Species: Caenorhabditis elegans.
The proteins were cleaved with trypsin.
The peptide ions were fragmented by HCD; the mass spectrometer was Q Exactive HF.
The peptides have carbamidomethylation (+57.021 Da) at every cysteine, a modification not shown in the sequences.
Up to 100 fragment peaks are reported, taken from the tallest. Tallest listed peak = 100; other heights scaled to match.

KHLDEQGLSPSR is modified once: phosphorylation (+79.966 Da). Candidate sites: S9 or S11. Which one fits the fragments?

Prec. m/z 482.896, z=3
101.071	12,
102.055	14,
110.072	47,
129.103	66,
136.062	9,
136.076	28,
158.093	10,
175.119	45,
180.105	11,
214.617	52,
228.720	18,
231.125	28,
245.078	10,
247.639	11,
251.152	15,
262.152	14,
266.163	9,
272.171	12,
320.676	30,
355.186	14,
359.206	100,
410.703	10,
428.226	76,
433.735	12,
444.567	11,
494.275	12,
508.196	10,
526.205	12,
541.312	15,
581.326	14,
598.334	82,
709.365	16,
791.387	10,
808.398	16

The residue carrying it is S9: KHLDEQGLS[+79.9663]PSR. A fit to y3++ at 180.105, y2+ at 262.152 and y3+ at 359.206 is obtained with S9 and not with S11.

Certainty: 0.99
Fragment annotation: {"imm(Q)": 101.071, "imm(E)": 102.055, "imm(H)": 110.072, "y1-NH3+": 158.093, "y1+": 175.119, "y3++": 180.105, "y4-H3PO4++": 214.617, "int(DE)": 245.078, "b4++": 247.639, "int(HL)": 251.152, "y2+": 262.152, "b2+": 266.163, "y3+": 359.206, "y4-H3PO4+": 428.226, "b4+": 494.275, "y4-H2O+": 508.196, "y4+": 526.205, "y5-H3PO4+": 541.312, "y6-H3PO4+": 598.334, "b7+": 808.398}